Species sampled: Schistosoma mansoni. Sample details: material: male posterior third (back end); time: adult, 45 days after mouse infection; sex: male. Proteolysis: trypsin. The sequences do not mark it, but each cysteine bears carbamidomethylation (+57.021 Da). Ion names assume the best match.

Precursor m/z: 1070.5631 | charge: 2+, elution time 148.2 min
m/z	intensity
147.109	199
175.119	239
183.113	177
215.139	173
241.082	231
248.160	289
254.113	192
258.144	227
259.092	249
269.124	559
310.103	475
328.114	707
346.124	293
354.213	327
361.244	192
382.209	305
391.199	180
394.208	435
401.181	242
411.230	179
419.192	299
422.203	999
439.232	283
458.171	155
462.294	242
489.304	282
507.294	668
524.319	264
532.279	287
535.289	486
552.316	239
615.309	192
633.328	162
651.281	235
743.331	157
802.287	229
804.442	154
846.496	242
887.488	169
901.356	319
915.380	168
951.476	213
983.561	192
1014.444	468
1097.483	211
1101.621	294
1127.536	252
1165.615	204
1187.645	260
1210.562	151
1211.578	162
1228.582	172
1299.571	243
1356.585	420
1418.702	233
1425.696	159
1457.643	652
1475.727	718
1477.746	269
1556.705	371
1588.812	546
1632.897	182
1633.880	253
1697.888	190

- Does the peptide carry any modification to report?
  None.

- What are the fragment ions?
  248.160 (y2), 361.244 (y3), 462.294 (y4), 846.496 (y8), 983.561 (y9), 1187.645 (y11), 1418.702 (y13), 1475.727 (y14), 1588.812 (y15), 439.232 (b5), 552.316 (b6), 422.203 (b5-NH3), 535.289 (b6-NH3), 524.319 (a6), 269.124 (internal PGN), 382.209 (internal PGNI)

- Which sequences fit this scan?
  LGPGNILGCAGFHGDVLTLTK
Confidence: 99%
Further peaks fit a co-eluting peptide: STGLLLVTGPYCYNGCPLR [z=2] - 175.119 (y1), 1299.571 (y10), 1356.585 (y11), 1457.643 (y12), 1556.705 (y13)